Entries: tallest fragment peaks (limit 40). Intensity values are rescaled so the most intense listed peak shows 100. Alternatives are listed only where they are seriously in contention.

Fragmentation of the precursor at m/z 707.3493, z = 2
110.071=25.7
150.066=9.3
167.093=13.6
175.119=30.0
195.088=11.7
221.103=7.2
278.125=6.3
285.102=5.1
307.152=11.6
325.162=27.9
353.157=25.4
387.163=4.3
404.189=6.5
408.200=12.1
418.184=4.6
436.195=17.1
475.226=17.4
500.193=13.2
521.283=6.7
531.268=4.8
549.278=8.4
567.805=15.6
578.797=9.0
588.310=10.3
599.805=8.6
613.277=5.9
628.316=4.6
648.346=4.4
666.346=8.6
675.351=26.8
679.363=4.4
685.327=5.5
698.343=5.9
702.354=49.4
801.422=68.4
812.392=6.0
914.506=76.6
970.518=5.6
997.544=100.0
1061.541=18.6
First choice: GTGHM[Oxidation]IVNIANDR (99%)
Molecular formula: C57H96N20O20S | Calculated mass: 1412.6830 Da | Share of listed intensity explained: 86% | Cleavages seen: 10 of 12 | Observed mass: 1412.684 Da | Residues the ladder does not order: G1-T2, N11-D12
Ion assignments: {"y1 +R": 175.119, "y3 +ND": 404.189, "y4 +A": 475.226, "y5 +I": 588.310, "y6 +N": 702.354, "y7 +V": 801.422, "y8 +I": 914.506, "y9 +M[Oxidation]": 1061.541, "y10++ +H": 599.805, "y11++ +G": 628.316, "b4": 353.157, "b5 +M[Oxidation]": 500.193, "b6 +I": 613.277, "y3-NH3": 387.163, "y6-NH3": 685.327, "y9-CH4SO": 997.544, "y10-CH4SO++": 567.805, "b5-CH4SO": 436.195, "b6-CH4SO": 549.278, "b7-CH4SO": 648.346, "a4": 325.162, "parent-CH4SO++": 675.351, "parent-H2O++": 698.343, "GH-CO internal": 167.093, "GH internal": 195.088, "HM[Oxidation] internal": 285.102, "Imm-H": 110.071}

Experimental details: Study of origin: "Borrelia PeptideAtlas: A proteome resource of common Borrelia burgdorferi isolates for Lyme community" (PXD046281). The sample was prepared from Borreliella burgdorferi. Recorded for this sample: run type: fraction series; strain: B31-5A4; extract: total proteome, high pH reversed-phase fractionation; fraction: fraction 1.